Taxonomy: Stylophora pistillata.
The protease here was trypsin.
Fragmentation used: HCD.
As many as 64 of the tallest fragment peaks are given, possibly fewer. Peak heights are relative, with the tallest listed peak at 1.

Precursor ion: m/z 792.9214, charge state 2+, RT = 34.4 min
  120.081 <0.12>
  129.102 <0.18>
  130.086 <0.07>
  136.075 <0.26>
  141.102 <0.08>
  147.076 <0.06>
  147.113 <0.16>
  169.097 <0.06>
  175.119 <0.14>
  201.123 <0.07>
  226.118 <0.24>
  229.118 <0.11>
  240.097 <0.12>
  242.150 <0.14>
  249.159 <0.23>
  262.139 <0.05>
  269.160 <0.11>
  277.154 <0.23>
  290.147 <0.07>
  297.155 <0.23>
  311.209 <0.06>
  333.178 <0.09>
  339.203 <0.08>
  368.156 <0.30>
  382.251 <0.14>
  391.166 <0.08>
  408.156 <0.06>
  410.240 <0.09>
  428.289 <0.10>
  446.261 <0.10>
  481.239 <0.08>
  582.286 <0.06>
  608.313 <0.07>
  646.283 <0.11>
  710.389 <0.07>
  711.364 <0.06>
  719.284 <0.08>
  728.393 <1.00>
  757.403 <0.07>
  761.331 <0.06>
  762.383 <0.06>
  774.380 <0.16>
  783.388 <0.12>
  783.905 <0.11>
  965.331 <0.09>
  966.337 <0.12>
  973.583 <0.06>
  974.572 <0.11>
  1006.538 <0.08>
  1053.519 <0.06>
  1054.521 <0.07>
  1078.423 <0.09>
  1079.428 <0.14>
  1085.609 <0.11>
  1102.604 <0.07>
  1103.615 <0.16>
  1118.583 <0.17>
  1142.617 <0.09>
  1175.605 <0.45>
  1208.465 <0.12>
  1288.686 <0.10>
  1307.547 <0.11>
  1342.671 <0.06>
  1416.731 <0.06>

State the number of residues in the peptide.
Residue count: 16.

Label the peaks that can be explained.
129.102 [y1-H2O+]; 130.086 [y1-NH3+]; 136.075 [imm. Y]; 141.102 [a2+]; 147.113 [y1+]; 169.097 [b2+]; 226.118 [b3+]; 242.150 [int GAI]; 262.139 [y2+]; 269.160 [a4+]; 297.155 [b4+]; 333.178 [y3+]; 339.203 [int PGAI]; 410.240 [b5+]; 446.261 [y4+]; 757.403 [y15++]; 1118.583 [y10+]; 1175.605 [y11+]; 1288.686 [y12+]

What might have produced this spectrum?
APGAIGPYNQAVIADK
Probability correct: 99%
Other possibilities: none in contention